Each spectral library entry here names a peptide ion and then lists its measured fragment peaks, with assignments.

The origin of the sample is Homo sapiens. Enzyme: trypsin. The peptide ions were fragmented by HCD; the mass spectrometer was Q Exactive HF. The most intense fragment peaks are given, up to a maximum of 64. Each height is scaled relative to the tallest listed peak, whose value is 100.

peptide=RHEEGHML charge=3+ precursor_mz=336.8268
- 102.06/8 = imm E
- 104.05/31 = imm M
- 110.07/100 = imm H
- 111.08/2
- 112.09/5 = imm R-NH3
- 120.08/12
- 129.10/4
- 130.09/3
- 132.10/4 = y1
- 133.59/13
- 136.08/2
- 138.07/2
- 139.07/3 = b2-NH3++
- 139.10/5
- 147.11/2
- 147.59/11 = b2++
- 156.08/2
- 157.11/2
- 158.09/2
- 166.06/6
- 167.09/12 = int. GH-CO
- 175.12/19
- 195.09/5 = int. GH
- 209.14/3
- 212.12/4
- 223.16/2
- 237.14/2
- 240.12/11
- 249.15/2
- 249.45/2
- 251.15/2
- 257.14/6
- 263.14/2 = y2
- 263.64/35
- 266.17/2 = a2
- 268.11/5
- 273.12/2
- 277.14/4 = b2-NH3
- 285.13/11
- 290.15/4
- 294.17/11 = b2
- 296.14/2 = b5-H2O++
- 305.14/2 = b5++
- 306.12/3 = int. EGH-H2O
- 324.13/3 = int. EGH
- 326.13/2 = int. GHM
- 350.67/6
- 359.67/41
- 373.67/6 = b6++
- 389.16/2
- 389.21/25
- 407.17/3
- 423.21/4 = b3
- 435.16/3
- 453.17/2 = int. HEEG
- 486.24/2
- 524.26/3 = a4
- 526.27/6
- 552.25/10 = b4
- 581.28/5 = a5
- 591.27/2 = b5-H2O
- 592.25/2 = b5-NH3
- 609.27/32 = b5
- 746.34/2 = b6
Confidence: confident

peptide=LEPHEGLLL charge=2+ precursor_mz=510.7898
- 102.06/8 = imm E
- 104.05/7
- 110.07/26 = imm H
- 120.08/28
- 124.57/5
- 127.21/5
- 129.10/11
- 130.07/7
- 130.72/4
- 132.08/5
- 132.10/81 = y1
- 136.08/32
- 146.06/7
- 147.08/5
- 147.11/7
- 159.09/28
- 175.12/7
- 186.09/5
- 188.07/36
- 191.93/5
- 193.10/7
- 195.95/5
- 197.13/10
- 199.18/7
- 207.12/9
- 215.14/100 = a2
- 231.75/5
- 235.12/93
- 243.13/38 = b2
- 245.19/34 = y2
- 252.14/5
- 267.11/8
- 304.21/10
- 352.13/22
- 364.16/32 = int. EPH
- 421.18/11 = int. PHEG
- 437.21/18 = int. HEGL
- 477.25/7 = b4
- 486.47/5
- 506.27/38
- 528.03/5
- 534.27/69 = int. PHEGL
- 545.44/5
- 550.30/8
- 619.36/10
- 645.30/7 = b6-H2O
- 647.35/36 = int. PHEGLL
- 655.27/6
- 663.31/23 = b6
- 681.39/8 = y6
- 711.14/6
- 737.89/5
- 748.40/9 = a7
- 776.40/49 = b7
- 778.45/26 = y7
Confidence: confident

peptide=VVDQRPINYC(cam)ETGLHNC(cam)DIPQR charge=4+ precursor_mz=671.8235
- 101.07/5 = imm Q
- 102.06/4 = imm E
- 110.07/38 = imm H
- 120.08/11
- 129.63/3
- 136.08/24 = imm Y
- 155.08/10
- 171.08/6
- 171.11/4 = int. GL
- 171.15/100 = a2
- 171.16/4
- 175.12/24 = y1
- 187.07/13
- 199.14/26 = b2
- 199.18/16
- 211.55/11
- 226.12/4 = int. PQ
- 227.18/13
- 242.15/15
- 243.13/18
- 260.16/38
- 263.14/3
- 268.14/4
- 300.16/4
- 315.13/24
- 357.21/13
- 383.20/6 = y3-NH3
- 385.25/5
- 400.23/41 = y3
- 413.24/12
- 428.21/21
- 429.20/4
- 446.23/11
- 513.31/49 = y4
- 520.24/28 = y8++
- 541.30/16
- 556.24/4
- 559.31/3
- 628.34/4 = y5
- 649.28/10
- 649.78/22
- 655.82/13 = y11++
- 724.38/10
- 785.37/4
- 788.37/11 = y6
- 791.04/11 = y19+++
- 791.38/20 = y19+++ isotope
- 800.86/4
- 823.71/4
- 829.38/16 = y20+++
- 857.40/10
- 862.74/4
- 873.41/4
- 902.42/32 = y7
- 922.51/4 = b8
- 986.49/4
- 987.41/4
- 987.91/6
- 1039.47/15 = y8
- 1043.97/4 = y17++
- 1176.51/5
- 1419.66/5
- 1447.67/5
- 2082.38/3
Confidence: confident

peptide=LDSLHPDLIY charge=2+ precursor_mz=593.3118
- 101.07/6
- 110.07/31 = imm H
- 119.05/9
- 120.08/30
- 123.04/4
- 129.10/6
- 136.08/100 = imm Y
- 141.80/5
- 144.55/5
- 147.11/5
- 155.17/4
- 159.09/5
- 165.05/56
- 173.13/6
- 182.08/79 = y1
- 183.11/6
- 200.14/8
- 201.12/10 = a2
- 210.83/9
- 210.84/27
- 213.09/5 = int. PD
- 215.14/8
- 229.12/8 = b2
- 231.10/4
- 239.09/6
- 241.95/5
- 285.01/21
- 288.20/6
- 295.27/5
- 299.06/9
- 315.17/4
- 326.17/6 = int. PDL
- 341.22/6
- 355.05/5
- 355.07/32
- 453.21/5 = int. DSLH
- 538.30/11 = a5
- 566.29/35 = b5
- 629.33/17
- 715.26/5
- 778.37/27 = b7
- 863.46/21 = a8
- 891.46/35 = b8
- 912.64/5
Confidence: confident